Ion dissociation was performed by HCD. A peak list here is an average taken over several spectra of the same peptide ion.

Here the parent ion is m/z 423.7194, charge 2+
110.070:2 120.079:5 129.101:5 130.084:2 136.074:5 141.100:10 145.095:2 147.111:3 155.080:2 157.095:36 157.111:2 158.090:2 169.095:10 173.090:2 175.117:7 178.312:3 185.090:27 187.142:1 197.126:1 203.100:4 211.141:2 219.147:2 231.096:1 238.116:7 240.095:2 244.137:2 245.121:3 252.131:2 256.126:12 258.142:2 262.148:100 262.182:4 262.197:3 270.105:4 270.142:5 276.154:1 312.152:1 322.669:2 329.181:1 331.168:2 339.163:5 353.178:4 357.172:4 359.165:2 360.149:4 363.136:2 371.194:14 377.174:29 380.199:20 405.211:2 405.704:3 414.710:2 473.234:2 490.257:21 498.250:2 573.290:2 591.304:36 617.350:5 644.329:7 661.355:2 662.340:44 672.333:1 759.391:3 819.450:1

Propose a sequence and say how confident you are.
SPATLN[Deamidated]SR
Confidence: confident, 99%

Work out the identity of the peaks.
141.10 = internal PA-CO | 145.10 = internal AT-CO | 155.08 = internal AT-H2O | 157.10 = a2+ | 157.11 = y1-H2O+ | 158.09 = y1-NH3+ | 169.10 = internal PA | 173.09 = internal AT | 175.12 = y1+ | 185.09 = b2+ | 238.12 = b3-H2O+ | 244.14 = y2-H2O+ | 245.12 = y2-NH3+ | 252.13 = internal PAT-H2O | 256.13 = b3+ | 262.15 = y2+ | 270.14 = internal PAT | 322.67 = y6-H2O++ | 329.18 = a4+ | 339.16 = b4-H2O+ | 357.17 = b4+ | 359.17 = y3-H2O+ | 360.15 = y3-NH3+ | 371.19 = y7-H2O++ | 377.17 = y3+ | 380.20 = y7++ | 414.71 = parent-H2O++ | 473.23 = y4-NH3+ | 490.26 = y4+ | 498.25 = internal PATLN[Deamidated] | 573.29 = y5-H2O+ | 591.30 = y5+ | 644.33 = y6-H2O+ | 662.34 = y6+ | 759.39 = y7+

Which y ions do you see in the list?
y1, y2, y3, y4, y5, y6 and y7.

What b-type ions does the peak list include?
b2, b3 and b4.

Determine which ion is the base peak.
m/z 262.148, ion y2+, the last 2 residues (SR), charge 1+.